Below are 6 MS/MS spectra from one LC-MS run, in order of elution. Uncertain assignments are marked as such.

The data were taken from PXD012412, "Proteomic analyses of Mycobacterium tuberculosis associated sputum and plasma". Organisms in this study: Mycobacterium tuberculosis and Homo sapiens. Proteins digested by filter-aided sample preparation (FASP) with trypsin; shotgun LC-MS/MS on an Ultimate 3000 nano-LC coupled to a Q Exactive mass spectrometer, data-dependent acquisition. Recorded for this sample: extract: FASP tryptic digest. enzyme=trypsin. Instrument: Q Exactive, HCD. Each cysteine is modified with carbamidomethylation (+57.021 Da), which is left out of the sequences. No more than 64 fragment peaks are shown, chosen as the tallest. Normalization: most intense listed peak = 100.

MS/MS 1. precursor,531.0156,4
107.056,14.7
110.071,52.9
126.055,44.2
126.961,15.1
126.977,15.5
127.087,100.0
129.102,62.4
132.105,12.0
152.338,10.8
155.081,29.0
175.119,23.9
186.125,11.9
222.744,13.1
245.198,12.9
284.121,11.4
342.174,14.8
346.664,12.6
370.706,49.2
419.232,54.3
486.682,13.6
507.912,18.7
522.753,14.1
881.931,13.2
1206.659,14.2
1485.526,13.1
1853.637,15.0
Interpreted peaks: nothing assigned
What it could be: unassigned

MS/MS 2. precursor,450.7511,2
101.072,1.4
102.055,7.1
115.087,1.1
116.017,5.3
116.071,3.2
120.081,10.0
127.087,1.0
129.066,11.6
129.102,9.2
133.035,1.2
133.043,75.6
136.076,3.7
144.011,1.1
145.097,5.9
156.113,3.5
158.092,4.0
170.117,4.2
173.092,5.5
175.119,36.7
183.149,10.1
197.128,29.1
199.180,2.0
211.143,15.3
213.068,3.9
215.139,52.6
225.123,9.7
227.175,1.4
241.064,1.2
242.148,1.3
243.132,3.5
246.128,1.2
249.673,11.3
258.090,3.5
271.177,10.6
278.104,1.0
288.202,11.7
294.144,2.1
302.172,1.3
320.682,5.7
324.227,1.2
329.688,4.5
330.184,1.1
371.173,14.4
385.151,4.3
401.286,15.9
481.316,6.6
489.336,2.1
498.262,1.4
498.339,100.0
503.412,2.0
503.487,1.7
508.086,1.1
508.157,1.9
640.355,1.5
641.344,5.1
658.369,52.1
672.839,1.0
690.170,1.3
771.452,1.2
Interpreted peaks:
  175.12 y1
  288.20 y2
  401.29 y3
  498.34 y4
  249.67 y4(2+)
  658.37 y5
  329.69 y5(2+)
  771.45 y6
  243.13 b2
  158.09 y1-17
  271.18 y2-17
  481.32 y4-17
  641.34 y5-17
  225.12 b2-18
  385.15 b3-18
  102.06 a1
  215.14 a2
  183.15 int. PL-28
  199.18 int. LI-28
  211.14 int. PL
  227.18 int. LI
  258.09 int. CP
  324.23 int. PLI
  371.17 int. ICP
  133.04 immonium C(cam)
What it could be:
  EICPLIR | confident
Molecular formula: C39H69N11O11S
Theoretical neutral mass: 899.4899 Da
Bonds covered: 6 of 6
Source protein: BPI fold-containing family A member 2 (BPIFA2, Q96DR5)
Location: 215-221

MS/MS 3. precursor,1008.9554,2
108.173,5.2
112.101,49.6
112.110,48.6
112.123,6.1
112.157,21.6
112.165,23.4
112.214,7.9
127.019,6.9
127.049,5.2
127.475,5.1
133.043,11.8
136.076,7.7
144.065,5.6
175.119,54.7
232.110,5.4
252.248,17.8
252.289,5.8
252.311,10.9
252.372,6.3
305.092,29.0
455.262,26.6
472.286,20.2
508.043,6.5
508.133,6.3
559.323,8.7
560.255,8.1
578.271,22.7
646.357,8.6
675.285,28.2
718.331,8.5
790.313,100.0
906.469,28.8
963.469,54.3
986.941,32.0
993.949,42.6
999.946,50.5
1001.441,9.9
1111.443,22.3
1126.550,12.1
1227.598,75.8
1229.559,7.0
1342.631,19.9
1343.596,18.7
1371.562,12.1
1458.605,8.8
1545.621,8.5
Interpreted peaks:
  175.12 y1
  472.29 y4
  559.32 y5
  646.36 y6
  906.47 y8
  1126.55 y10
  1227.60 y11
  1342.63 y12
  305.09 b3
  560.26 b5
  675.29 b6
  790.31 b7
  1111.44 b10
  1371.56 b12
  1458.61 b13
  1545.62 b14
  455.26 y4-17
  127.05 b2-18
  999.95 parent-18(2+)
  133.04 immonium C(cam)
  136.08 immonium Y
What it could be:
  SGCVRDDTYGPYSSPSLR | confident
Molecular formula: C84H129N25O31S
Theoretical neutral mass: 2015.9007 Da
Bonds covered: 10 of 17
Source protein: Scavenger receptor cysteine-rich domain-containing protein DMBT1 (DMBT1, Q9UGM3)
Location: 2321-2338

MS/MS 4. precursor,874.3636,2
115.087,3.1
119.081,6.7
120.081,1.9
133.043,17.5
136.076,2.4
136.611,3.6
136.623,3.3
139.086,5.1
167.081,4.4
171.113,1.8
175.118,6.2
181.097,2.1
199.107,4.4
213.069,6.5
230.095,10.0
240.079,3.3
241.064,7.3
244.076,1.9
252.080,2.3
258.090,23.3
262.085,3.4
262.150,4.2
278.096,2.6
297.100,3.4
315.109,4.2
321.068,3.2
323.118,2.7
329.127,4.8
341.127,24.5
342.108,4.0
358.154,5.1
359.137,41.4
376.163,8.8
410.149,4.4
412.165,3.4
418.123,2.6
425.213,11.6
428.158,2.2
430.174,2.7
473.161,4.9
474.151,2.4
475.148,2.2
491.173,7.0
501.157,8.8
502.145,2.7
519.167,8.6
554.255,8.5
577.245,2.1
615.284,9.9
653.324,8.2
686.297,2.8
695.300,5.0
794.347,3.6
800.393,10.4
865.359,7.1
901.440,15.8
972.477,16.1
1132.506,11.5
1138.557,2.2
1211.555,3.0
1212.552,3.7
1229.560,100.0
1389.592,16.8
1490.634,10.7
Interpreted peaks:
  175.12 y1
  262.15 y2
  425.21 y3
  554.26 y4
  653.32 y5
  800.39 y6
  901.44 y7
  972.48 y8
  1132.51 y9
  1229.56 y10
  615.28 y10(2+)
  1389.59 y11
  695.30 y11(2+)
  1490.63 y12
  794.35 y13(2+)
  258.09 b2
  359.14 b3
  519.17 b4
  1211.56 y10-18
  686.30 y11-18(2+)
  240.08 b2-18
  341.13 b3-18
  501.16 b4-18
  133.04 a1
  230.10 a2
  491.17 a4
  865.36 parent-18(2+)
  171.11 int. PT-28
  181.10 int. PT-18
  199.11 int. PT
  244.08 int. TC-18
  262.09 int. TC
  329.13 int. PCA
  418.12 int. CPC
  430.17 int. PCAT
  577.25 int. PCATF
  120.08 immonium F
  136.08 immonium Y
  1212.55 y10-18+i
What it could be:
  CPTCPCATFVEYSR | confident
Molecular formula: C73H110N20O24S3
Theoretical neutral mass: 1746.7164 Da
Bonds covered: 13 of 13
Source protein: Mucin-5B (MUC5B, Q9HC84)
Location: 294-307

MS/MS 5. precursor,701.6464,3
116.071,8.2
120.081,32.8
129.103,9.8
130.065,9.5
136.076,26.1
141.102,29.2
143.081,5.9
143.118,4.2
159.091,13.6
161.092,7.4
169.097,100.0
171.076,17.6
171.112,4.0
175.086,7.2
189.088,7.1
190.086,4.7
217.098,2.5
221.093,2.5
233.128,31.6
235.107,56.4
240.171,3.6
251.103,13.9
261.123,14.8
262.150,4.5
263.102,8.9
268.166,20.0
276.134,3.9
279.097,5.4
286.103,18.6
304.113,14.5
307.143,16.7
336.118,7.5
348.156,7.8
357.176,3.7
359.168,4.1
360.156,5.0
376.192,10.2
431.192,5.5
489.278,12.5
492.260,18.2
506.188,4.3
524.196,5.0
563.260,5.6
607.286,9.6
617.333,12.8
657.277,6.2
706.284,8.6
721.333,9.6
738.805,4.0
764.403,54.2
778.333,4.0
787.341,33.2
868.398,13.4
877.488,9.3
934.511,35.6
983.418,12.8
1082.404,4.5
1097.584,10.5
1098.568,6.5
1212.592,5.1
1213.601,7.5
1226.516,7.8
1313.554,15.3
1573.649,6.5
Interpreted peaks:
  307.14 y2
  492.26 y4
  607.29 y5
  721.33 y6
  868.40 y7
  983.42 y8
  1226.52 y10
  1313.55 y11
  657.28 y11(2+)
  738.81 y12(2+)
  1573.65 y13
  787.34 y13(2+)
  263.10 b2
  360.16 b3
  431.19 b4
  129.10 y1-18
  778.33 y13-18(2+)
  235.11 a2
  268.17 int. PAV
  348.16 int. PYS
  706.28 int. PYSGWD
  120.08 immonium F
  136.08 immonium Y
  159.09 immonium W
What it could be:
  DFPAVPYSGWDFNDGKCK | confident
Molecular formula: C96H131N23O29S
Theoretical neutral mass: 2101.9204 Da
Bonds covered: 13 of 17

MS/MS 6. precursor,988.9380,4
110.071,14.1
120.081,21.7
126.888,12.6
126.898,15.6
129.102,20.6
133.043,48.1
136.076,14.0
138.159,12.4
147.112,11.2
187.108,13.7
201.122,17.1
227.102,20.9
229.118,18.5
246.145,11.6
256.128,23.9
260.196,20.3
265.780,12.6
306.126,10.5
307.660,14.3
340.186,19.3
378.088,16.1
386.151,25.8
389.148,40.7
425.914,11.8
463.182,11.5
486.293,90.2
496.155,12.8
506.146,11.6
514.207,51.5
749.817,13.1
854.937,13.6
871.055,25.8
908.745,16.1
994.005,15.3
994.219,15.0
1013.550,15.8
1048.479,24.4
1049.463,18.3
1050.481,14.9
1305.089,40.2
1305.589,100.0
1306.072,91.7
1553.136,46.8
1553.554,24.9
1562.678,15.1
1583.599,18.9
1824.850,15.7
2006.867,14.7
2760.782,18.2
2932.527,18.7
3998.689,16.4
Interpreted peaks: nothing assigned
What it could be: unidentified